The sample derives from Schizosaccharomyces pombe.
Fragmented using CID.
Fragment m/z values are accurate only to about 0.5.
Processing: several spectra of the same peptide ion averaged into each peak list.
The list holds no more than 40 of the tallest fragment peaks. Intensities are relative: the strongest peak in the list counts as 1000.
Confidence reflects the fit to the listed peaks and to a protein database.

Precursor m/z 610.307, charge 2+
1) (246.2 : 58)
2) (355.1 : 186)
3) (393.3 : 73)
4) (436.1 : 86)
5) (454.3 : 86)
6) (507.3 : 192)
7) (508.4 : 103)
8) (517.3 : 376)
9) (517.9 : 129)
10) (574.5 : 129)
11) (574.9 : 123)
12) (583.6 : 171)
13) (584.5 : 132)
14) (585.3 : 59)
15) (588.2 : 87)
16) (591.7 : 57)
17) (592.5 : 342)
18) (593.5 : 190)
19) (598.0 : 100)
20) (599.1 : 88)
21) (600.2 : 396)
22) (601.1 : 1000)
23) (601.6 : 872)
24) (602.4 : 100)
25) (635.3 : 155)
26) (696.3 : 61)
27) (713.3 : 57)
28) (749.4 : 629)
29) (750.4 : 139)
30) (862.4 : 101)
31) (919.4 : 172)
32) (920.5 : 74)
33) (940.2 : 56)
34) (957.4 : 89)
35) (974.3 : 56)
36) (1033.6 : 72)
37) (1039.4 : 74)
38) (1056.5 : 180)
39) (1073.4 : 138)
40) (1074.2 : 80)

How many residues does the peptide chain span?
Peptide length = 11 residues.

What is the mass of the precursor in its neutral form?
The calculation (m/z − 1.00728) × 2 returns 1218.599 Da.

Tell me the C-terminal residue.
That is lysine (K).

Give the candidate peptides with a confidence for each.
GENGLNQNFVK
Confidence: confident

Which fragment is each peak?
246.2 is y2, 393.3 is y3, 507.3 is y4, 517.3 is y9(2+), 601.1 is p-18(2+), 635.3 is y5, 696.3 is b7-17, 713.3 is b7, 749.4 is y6, 750.4 is y6 M+1, 862.4 is y7, 919.4 is y8, 920.5 is y8 M+1, 957.4 is b9-17, 974.3 is b9, 1033.6 is y9, 1056.5 is b10-17, 1073.4 is b10

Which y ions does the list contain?
y2, y3, y4, y5, y6, y7, y8 and y9.

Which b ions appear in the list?
b7, b9 and b10.

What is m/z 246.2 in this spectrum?
The ion observed at m/z 246.2 is y2. It represents the last 2 residues (VK), charge 1+.

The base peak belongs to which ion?
The ion observed at m/z 601.1 is p-18(2+). It represents the whole peptide after loss of water.